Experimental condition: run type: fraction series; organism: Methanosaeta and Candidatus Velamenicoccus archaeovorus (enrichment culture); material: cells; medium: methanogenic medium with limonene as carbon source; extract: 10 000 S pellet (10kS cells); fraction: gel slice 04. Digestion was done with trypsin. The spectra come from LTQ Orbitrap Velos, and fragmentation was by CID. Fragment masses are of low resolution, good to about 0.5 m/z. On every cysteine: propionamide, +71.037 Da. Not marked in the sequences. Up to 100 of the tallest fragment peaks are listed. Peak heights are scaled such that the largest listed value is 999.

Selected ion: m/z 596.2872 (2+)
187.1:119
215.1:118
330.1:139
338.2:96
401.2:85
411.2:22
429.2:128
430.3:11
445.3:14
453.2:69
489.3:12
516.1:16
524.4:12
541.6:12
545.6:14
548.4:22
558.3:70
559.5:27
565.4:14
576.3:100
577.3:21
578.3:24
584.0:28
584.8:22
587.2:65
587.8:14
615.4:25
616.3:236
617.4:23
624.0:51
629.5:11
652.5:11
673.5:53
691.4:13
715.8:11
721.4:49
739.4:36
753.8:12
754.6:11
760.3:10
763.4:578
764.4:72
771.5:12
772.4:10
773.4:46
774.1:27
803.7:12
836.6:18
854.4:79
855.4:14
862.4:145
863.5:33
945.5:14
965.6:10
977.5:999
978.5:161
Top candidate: TIDVFYDYR (confident, 99%)
Molecular formula: C56H78N12O17; Precursor mass error: -0.8 ppm; Cleavages seen: 6 of 8; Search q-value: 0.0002; Neutral mass: 1190.560 Da; Residues the ladder does not order: T1-I2, Y8-R9
Annotation:
y7: 977.5
y5: 763.4
y4: 616.3
y7 iso1: 978.5
y6: 862.4
b3: 330.1
b4: 429.2
a2: 187.1
b2: 215.1
b5: 576.3
y2: 338.2
a4: 401.2
b7: 854.4
y5 iso1: 764.4
b5-H2O: 558.3
y3: 453.2
b6-H2O: 721.4
b6: 739.4
y6 iso1: 863.5
y4 iso1: 617.4
a5: 548.4
b4-H2O: 411.2
b5 iso1: 577.3
b7 iso1: 855.4
b4 iso1: 430.3